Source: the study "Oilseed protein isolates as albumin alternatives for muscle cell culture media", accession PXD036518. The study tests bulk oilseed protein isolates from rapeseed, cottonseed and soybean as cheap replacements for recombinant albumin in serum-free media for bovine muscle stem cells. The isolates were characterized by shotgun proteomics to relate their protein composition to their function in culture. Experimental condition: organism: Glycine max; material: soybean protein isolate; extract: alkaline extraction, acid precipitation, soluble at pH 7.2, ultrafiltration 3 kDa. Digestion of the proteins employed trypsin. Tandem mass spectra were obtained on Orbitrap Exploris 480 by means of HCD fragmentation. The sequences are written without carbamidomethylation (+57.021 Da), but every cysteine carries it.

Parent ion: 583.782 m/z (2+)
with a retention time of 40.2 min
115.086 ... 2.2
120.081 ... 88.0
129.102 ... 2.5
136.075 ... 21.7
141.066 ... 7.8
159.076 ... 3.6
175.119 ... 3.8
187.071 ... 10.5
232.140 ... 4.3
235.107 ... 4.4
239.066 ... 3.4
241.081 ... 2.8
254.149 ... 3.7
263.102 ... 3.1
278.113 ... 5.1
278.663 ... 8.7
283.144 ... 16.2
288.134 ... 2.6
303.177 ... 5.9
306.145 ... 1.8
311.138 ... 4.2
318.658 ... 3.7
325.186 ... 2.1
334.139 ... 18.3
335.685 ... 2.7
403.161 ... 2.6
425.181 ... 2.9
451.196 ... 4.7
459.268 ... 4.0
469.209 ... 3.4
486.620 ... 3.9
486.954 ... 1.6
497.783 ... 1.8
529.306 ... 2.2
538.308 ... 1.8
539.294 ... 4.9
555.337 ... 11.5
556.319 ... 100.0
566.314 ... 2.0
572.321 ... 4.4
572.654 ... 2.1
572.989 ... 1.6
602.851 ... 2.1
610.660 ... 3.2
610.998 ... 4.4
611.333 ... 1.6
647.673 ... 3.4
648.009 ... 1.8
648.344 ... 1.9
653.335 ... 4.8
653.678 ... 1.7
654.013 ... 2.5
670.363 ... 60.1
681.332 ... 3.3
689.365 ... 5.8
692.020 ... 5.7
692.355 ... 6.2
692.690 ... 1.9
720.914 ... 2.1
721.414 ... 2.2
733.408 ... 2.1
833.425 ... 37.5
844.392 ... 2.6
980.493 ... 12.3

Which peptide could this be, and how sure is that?
ADFYNPK(fo)AGR (confidence 0.90)

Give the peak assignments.
120.08 is imm F; 136.08 is imm Y; 159.08 is a2; 175.12 is y1; 187.07 is b2; 232.14 is y2; 235.11 is internal DF-CO; 254.15 is internal PK(fo); 263.10 is internal DF; 278.11 is internal YN; 278.66 is y5++; 283.14 is internal FY-CO; 303.18 is y3; 306.15 is a3; 311.14 is internal FY; 325.19 is internal PK(fo)A; 334.14 is b3; 335.69 is y6++; 425.18 is internal FYN; 459.27 is y4; 539.29 is y5-NH3; 556.32 is y5; 653.34 is y6-NH3; 670.36 is y6; 833.43 is y7; 980.49 is y8

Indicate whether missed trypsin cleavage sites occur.
No missed sites.